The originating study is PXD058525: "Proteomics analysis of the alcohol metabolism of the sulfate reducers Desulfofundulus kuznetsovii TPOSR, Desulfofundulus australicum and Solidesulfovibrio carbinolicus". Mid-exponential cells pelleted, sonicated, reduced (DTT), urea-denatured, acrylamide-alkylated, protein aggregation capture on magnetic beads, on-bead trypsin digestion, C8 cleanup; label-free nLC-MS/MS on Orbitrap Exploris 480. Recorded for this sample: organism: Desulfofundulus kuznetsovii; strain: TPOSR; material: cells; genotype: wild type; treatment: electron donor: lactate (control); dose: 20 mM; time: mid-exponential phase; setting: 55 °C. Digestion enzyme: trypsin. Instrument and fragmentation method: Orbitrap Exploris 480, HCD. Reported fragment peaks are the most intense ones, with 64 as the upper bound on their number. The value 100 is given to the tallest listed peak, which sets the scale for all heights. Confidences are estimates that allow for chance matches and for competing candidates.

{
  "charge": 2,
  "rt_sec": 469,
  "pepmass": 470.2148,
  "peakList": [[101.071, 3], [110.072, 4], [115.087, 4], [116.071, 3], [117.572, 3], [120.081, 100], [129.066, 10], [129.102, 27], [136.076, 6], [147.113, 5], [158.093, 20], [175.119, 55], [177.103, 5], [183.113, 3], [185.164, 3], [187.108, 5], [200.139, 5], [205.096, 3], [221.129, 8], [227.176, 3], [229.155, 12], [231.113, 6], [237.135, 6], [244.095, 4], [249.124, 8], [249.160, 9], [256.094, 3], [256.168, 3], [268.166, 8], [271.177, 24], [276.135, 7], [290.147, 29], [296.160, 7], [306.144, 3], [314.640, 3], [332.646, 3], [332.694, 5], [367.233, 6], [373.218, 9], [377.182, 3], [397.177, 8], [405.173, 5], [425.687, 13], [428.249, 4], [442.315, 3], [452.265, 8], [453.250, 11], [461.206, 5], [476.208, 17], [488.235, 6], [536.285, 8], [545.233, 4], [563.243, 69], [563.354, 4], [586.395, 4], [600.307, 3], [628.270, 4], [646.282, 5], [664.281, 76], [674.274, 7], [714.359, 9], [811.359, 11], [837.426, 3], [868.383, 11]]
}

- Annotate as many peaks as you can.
  101.071 a_2 | 120.081 F immonium | 129.066 b_2 | 158.093 y_1-NH3 | 175.119 y_1 | 177.103 internal-GF-CO | 205.096 internal-GF | 221.129 internal-FT-CO | 231.113 internal-FT-H2O | 249.124 internal-FT | 276.135 b_3 | 290.147 y_2 | 306.144 internal-GFT | 332.646 y_6²⁺ | 377.182 b_4 | 397.177 y_7-H2O²⁺ | 405.173 y_3 | 425.687 y_8-H2O²⁺ | 461.206 p-H2O²⁺ | 476.208 y_4 | 545.233 y_5-H2O | 563.243 y_5 | 646.282 y_6-H2O | 811.359 y_7 | 868.383 y_8

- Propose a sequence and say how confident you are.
  AGFTSADDR (very strong)

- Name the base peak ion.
  The ion F immonium gives the peak at m/z 120.081; it corresponds to the immonium ion of phenylalanine.

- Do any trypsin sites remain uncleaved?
  There are none.

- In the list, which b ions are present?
  b2, b3 and b4.

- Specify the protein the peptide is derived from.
  Aldehyde:ferredoxin oxidoreductase (SAMN02745218_01083, A0A1M4XGF2, Desulfofundulus australicus), residues 537 to 545 (other genes whose proteins hold it: 1).